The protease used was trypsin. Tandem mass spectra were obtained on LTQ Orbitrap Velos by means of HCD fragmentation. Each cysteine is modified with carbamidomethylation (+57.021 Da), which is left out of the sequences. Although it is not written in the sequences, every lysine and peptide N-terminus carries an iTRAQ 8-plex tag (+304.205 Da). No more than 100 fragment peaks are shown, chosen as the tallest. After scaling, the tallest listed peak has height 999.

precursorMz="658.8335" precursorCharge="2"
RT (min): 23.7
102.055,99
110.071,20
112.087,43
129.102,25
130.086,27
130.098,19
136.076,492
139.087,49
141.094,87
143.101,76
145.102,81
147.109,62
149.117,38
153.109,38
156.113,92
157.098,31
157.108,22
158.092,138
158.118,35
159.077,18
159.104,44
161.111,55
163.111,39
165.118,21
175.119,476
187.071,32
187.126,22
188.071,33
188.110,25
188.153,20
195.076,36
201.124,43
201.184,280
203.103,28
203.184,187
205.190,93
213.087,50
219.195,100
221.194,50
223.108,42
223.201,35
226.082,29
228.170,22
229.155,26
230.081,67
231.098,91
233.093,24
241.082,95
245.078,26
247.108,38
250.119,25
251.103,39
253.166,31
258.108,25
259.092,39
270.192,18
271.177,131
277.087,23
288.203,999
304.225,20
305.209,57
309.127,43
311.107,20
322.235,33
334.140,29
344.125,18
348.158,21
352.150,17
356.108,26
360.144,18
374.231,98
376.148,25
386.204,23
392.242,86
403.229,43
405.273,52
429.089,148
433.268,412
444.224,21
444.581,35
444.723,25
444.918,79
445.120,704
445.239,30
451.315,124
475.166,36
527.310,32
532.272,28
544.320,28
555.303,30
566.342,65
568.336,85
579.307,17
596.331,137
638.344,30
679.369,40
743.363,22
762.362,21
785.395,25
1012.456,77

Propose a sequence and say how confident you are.
1) SYTEEDLR, probability 99%

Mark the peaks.
imm(E): 102.055
imm(R-NH3): 112.087
imm(Y): 136.076
y1-H2O: 157.108
y1-NH3: 158.092
y1: 175.119
y2-H2O: 270.192
y2-NH3: 271.177
y2: 288.203
cleaved tag: 305.209
internal TEE: 360.144
y3-NH3: 386.204
b1: 392.242
y3: 403.229
internal TEED: 475.166
a2: 527.310
y4: 532.272
b2: 555.303
b3-H2O: 638.344
y6: 762.362
b4: 785.395